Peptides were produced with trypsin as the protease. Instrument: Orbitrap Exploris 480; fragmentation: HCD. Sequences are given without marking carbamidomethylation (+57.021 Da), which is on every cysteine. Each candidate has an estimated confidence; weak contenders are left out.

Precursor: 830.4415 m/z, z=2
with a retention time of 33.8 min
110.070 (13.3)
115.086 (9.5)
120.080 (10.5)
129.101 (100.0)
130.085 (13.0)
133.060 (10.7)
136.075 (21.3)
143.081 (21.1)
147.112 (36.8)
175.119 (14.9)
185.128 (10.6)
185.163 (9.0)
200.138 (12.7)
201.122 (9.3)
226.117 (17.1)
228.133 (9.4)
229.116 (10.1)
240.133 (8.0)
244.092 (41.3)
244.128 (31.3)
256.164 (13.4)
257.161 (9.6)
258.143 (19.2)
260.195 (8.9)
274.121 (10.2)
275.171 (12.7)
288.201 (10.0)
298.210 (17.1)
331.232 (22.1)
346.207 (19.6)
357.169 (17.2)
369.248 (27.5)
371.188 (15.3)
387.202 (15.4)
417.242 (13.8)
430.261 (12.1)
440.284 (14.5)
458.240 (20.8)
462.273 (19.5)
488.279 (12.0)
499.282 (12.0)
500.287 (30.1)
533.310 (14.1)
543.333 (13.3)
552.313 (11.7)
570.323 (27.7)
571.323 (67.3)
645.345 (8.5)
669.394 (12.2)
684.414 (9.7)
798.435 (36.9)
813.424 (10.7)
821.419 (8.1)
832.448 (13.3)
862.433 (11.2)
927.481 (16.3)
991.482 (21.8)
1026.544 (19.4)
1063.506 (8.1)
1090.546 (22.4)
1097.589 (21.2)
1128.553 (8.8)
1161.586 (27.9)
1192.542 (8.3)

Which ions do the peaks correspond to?
m/z 147.112: y1+ +K
m/z 275.171: y2+ +Q
m/z 346.207: y3+ +A
m/z 417.242: y4+ +A
m/z 488.279: y5+ +A
m/z 862.433: y8+ +NLM[+15.9949]
m/z 991.482: y9+ +E
m/z 1090.546: y10+ +V
m/z 1161.586: y11+ +A
m/z 645.345: y12++ +K
m/z 143.081: b2+ +AA
m/z 256.164: b3+ +I
m/z 371.188: b4+ +D
m/z 499.282: b5+ +K
m/z 570.323: b6+ +A
m/z 669.394: b7+ +V
m/z 798.435: b8+ +E
m/z 129.101: y1-H2O+
m/z 130.085: y1-NH3+
m/z 257.161: y2-H2O+
m/z 258.143: y2-NH3+
m/z 927.481: y9-CH4SO+
m/z 1026.544: y10-CH4SO+
m/z 1097.589: y11-CH4SO+
m/z 552.313: b6-H2O+
m/z 115.086: a2+
m/z 821.419: precursor-H2O++

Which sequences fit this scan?
AAIDKAVENLM[+15.9949]AAAQK
P(correct): 99%

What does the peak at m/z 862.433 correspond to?
The identity of the m/z 862.433 peak is y8+: the last 8 residues (NLMAAAQK), charge 1+.

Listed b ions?
b2, b3, b4, b5, b6, b7 and b8.

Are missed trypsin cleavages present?
1 skipped, after K5.